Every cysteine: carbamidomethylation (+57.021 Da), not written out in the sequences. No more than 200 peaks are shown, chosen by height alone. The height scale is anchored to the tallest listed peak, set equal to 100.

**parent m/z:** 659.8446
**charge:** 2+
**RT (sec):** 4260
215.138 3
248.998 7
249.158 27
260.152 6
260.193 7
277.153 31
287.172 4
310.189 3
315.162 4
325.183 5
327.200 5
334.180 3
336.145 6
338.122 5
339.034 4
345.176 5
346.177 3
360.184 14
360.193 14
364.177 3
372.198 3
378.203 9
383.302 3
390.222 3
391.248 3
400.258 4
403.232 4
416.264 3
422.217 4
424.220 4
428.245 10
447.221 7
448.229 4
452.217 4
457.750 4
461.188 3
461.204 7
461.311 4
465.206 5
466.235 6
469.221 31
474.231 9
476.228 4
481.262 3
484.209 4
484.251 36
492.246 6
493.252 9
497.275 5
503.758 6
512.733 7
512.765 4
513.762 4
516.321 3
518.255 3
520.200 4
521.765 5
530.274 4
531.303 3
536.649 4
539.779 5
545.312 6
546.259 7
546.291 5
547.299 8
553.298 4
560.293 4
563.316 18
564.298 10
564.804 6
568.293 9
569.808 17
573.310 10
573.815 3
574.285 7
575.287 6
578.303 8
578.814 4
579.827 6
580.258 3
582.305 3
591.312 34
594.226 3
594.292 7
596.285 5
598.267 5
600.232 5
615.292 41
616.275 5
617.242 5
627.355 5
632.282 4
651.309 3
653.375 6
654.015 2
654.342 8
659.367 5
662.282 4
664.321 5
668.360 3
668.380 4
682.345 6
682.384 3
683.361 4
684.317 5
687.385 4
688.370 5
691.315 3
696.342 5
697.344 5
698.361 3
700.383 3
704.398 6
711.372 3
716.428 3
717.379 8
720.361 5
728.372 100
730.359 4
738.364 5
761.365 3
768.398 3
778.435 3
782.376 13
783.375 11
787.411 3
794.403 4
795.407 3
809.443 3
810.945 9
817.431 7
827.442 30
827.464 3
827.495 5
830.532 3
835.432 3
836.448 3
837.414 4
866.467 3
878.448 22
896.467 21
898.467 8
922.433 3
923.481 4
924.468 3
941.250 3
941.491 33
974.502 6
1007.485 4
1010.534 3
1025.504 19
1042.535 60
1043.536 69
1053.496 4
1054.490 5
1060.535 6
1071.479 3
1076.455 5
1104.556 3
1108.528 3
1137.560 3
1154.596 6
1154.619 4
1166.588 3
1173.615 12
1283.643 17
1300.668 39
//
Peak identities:
mz,ion
728.372,y6
1043.536,y9 M+1
1042.535,y9
615.292,y5
484.251,y4
591.312,b5
941.491,y8
469.221,internal LMHS
277.153,b2
827.442,y7
249.158,a2
1025.504,y9-17
563.316,a5
569.808,y10-17^2
360.193,b3-18
573.310,b5-18
474.231,b4-18
378.203,b3
574.285,b5-17
817.431,b7-18
466.235,y4-18
492.246,b4
704.398,b6
1154.596,b10-18
521.765,y9^2
327.200,internal NVL
598.267,y5-17
512.765,y9-18^2
530.274,b9^2
923.481,y8-18
924.468,y8-17
215.138,internal LT
809.443,y7-18
835.432,b7
481.262,internal VLMH
Peptide: YLTNVLMHSLQ, 0.50; alternatively YLTNVIMHSLQ, 0.50
I/L variants: identical fragment masses.

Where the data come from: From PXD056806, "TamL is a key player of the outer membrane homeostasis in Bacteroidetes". Species of origin: Flavobacterium johnsoniae. Experimental condition: medium: CYE medium. Protease used: trypsin. The peptides were measured on timsTOF Pro.